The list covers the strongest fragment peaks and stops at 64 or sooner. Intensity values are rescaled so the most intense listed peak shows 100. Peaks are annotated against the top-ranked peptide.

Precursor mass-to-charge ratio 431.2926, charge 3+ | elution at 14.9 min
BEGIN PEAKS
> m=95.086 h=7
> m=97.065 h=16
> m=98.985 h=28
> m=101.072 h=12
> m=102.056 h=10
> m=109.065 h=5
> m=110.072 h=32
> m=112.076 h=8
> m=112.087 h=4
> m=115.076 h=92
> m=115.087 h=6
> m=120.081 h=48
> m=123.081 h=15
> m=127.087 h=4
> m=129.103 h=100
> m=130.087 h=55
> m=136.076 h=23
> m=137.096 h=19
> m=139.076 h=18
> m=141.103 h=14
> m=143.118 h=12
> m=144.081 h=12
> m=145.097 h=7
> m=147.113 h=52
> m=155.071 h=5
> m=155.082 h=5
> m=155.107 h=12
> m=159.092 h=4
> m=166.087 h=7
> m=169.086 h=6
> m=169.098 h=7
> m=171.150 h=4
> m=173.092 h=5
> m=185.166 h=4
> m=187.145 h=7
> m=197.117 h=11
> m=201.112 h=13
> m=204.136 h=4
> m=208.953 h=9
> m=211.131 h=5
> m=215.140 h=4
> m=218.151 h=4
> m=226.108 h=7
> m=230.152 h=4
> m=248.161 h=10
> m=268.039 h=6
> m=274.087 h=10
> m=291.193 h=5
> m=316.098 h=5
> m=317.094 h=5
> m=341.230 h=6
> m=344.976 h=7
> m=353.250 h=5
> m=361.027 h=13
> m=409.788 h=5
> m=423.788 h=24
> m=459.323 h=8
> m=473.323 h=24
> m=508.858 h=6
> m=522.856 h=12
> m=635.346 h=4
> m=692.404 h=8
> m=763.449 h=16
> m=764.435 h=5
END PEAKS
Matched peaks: imm. R-NH3 112.087 | y1-H2O 129.103 | y1-NH3 130.087 | y1 147.113 | y4-NH3(2+) 215.140 | y2-H2O 230.152 | y2 248.161 | b7(2+) 423.788 | b8(2+) 473.323 | b9(2+) 522.856
Proposed peptide: RPRPIILVVTK 90%
Molecular formula: C60H110N18O13
Bond coverage: 4 of 10
Protein: GTPase Era (era, A0A0K2GFT4)
Residues: 114-124
Species: Nitrospira moscoviensis
Measured neutral mass: 1290.856 Da
Residues whose order the peaks leave open: R1-L7

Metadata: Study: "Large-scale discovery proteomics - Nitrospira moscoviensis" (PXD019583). Source species: Nitrospira moscoviensis. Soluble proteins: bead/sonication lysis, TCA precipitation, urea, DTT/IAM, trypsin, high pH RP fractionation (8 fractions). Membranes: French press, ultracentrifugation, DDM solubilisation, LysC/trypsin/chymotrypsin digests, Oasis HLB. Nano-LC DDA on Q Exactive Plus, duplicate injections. The protease used was trypsin.